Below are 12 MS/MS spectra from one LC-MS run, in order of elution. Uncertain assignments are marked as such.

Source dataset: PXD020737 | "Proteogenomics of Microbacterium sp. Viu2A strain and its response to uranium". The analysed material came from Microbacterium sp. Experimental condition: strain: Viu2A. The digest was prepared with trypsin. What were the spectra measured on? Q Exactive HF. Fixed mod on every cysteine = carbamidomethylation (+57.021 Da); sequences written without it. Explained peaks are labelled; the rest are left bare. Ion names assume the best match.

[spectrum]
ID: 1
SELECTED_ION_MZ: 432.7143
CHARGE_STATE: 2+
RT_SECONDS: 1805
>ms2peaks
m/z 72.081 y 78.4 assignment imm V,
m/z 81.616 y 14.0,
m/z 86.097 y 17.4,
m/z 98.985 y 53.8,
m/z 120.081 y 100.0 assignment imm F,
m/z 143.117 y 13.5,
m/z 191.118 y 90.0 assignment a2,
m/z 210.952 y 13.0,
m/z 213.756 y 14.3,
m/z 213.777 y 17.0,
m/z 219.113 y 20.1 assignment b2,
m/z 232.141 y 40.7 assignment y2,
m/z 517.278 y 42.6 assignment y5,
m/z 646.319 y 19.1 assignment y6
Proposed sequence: AFEAVDGR
Chance of being right: 90%
Modified residues: none | Precursor error: +0.4 ppm | Source protein: D-alanine--D-alanine ligase (ddl, A0AAJ5SLT5)

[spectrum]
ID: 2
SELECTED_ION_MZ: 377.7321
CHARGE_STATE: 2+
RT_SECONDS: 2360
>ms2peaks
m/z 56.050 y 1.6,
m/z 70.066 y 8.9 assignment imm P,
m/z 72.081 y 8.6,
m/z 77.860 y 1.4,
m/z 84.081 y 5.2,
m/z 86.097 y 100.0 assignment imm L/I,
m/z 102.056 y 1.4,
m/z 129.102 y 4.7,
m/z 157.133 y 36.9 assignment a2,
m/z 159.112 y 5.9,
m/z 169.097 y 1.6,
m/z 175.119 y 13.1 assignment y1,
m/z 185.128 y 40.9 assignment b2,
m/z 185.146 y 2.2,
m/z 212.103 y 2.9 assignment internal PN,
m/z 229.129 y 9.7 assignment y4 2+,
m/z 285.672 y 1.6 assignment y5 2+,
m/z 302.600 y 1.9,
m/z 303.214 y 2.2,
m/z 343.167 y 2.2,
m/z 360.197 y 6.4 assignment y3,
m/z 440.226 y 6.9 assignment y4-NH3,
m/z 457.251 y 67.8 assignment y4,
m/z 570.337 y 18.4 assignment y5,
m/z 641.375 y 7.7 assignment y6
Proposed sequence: LALPNAR
Chance of being right: 99%
Modified residues: none | Precursor error: -0.1 ppm

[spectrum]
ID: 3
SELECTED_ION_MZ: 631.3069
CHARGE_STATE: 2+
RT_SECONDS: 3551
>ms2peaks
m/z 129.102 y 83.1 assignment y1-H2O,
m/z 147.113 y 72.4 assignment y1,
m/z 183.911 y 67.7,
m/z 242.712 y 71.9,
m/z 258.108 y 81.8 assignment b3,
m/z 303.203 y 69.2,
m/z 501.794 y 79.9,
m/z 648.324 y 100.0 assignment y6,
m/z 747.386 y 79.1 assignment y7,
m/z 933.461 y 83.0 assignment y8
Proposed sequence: AEGAWVTDVEGK
Chance of being right: 90%
Modified residues: none | Precursor error: +0.5 ppm | Source protein: ornithine aminotransferase (rocD, A0AAJ5VAC7)

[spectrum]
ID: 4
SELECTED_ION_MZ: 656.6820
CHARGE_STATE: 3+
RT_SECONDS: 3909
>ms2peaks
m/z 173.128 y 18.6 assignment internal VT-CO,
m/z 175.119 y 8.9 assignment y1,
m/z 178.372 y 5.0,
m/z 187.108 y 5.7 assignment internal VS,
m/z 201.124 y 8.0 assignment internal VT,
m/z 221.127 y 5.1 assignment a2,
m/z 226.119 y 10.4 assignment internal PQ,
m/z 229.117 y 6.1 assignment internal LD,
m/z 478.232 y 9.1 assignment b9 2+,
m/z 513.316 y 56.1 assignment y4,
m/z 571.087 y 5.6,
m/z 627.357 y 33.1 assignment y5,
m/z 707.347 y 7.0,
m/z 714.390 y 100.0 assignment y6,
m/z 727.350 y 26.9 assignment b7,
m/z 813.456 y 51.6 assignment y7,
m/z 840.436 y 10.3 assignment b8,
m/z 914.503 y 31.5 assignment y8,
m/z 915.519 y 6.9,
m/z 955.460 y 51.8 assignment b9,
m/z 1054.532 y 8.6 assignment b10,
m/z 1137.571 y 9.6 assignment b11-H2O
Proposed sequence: FTGHQGVLDVTVSNPQIR
Chance of being right: 99%
Modified residues: none | Precursor error: +0.9 ppm

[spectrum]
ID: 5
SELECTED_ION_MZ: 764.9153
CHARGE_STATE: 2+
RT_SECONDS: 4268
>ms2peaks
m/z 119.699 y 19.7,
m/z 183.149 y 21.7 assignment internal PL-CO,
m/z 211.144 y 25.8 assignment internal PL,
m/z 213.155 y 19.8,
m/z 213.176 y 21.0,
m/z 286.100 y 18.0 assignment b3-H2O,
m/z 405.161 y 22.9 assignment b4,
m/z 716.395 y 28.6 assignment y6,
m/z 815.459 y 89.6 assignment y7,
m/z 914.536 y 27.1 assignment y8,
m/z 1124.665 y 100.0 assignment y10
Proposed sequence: TSDTPLVVVENVQK
Chance of being right: 90%
Modified residues: none | Precursor error: +1.1 ppm

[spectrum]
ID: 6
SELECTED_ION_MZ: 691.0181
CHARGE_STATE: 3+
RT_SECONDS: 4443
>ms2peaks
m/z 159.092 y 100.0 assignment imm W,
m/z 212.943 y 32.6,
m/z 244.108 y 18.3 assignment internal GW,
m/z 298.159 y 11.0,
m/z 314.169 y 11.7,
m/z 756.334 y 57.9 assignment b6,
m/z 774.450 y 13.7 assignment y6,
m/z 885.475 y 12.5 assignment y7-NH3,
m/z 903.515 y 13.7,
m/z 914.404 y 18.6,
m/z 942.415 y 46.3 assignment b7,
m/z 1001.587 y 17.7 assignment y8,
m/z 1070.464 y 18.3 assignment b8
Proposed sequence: RYESYGWQVQVVDWKK
Chance of being right: 90%
Modified residues: none | Precursor error: +0.1 ppm

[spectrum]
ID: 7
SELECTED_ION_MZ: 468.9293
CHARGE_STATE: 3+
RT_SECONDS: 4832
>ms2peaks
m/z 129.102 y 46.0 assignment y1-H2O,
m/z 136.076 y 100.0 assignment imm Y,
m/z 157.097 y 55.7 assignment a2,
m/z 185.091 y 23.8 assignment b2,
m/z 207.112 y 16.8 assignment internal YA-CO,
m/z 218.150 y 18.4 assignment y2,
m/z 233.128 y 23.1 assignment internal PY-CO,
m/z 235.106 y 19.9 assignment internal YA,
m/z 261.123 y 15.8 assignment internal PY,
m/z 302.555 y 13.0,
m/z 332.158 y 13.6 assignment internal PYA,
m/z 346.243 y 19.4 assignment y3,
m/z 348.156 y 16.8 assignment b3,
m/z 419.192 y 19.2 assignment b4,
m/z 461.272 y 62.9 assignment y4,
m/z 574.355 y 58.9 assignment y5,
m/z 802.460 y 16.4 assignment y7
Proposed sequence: SPYAALDLLDKAK
Chance of being right: 99%
Modified residues: none | Precursor error: +0.0 ppm

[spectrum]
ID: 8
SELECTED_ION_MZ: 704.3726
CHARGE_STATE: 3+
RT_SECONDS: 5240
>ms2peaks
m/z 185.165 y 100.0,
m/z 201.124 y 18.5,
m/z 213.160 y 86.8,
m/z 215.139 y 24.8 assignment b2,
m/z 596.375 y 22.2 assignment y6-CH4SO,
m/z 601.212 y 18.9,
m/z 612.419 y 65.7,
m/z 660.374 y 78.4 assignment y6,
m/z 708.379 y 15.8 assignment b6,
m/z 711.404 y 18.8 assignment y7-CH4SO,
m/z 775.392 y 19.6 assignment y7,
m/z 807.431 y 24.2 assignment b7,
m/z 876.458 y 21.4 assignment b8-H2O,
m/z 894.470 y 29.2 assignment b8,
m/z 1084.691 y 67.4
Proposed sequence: TLEHLNVSLETVDPIM(+15.99)GVK
Chance of being right: 90%
Modified residues: oxidation on M16 | Precursor error: -1.0 ppm | Source protein: Argininosuccinate synthase (argG, A0ACD4B6H0)

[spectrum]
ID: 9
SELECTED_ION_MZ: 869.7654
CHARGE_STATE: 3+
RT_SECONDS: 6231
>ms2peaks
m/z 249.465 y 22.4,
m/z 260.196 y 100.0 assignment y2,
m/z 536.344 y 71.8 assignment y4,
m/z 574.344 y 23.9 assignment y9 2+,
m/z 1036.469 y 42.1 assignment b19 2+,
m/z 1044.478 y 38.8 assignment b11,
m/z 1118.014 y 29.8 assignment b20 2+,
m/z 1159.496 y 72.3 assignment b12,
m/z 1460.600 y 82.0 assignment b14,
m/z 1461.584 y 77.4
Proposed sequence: STAGDNRLGGDDWDQRLVDYLIK
Chance of being right: 90%
Modified residues: none | Precursor error: +0.7 ppm

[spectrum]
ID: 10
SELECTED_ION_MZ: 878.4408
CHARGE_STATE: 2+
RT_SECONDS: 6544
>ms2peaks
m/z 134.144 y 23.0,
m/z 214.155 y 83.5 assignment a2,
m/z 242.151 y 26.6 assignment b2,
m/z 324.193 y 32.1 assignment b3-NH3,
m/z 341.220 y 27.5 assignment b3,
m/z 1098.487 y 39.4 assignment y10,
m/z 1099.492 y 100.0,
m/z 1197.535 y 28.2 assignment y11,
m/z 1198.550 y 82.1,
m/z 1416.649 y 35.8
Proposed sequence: QLVAFVGDEAFFEGAR
Chance of being right: 90%
Modified residues: none | Precursor error: +2.4 ppm

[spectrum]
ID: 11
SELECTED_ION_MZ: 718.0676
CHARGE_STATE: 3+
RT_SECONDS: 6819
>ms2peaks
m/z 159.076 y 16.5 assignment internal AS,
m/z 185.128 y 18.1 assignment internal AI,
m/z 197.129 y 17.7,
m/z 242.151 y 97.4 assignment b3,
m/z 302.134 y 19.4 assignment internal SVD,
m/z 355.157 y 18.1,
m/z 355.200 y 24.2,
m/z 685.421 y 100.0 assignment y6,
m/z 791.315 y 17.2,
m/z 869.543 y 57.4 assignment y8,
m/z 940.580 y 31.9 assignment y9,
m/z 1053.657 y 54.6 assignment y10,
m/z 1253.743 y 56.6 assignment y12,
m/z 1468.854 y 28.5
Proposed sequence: GAIADASVDVAELAALPEKIAK
Chance of being right: 90%
Modified residues: none | Precursor error: +1.1 ppm | Source protein: Glutamine--fructose-6-phosphate transaminase (Isomerizing) (glmS, A0ACD4B807)

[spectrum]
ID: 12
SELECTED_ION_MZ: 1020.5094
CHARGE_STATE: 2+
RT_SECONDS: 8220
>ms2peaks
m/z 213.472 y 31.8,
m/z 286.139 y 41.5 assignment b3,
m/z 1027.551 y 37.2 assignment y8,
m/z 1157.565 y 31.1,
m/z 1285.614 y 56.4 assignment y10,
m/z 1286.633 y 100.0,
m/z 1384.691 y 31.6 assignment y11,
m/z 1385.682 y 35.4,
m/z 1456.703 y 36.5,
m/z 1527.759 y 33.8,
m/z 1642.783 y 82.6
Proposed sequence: GIDIDAAVEEIYFGQFPR
Chance of being right: 60%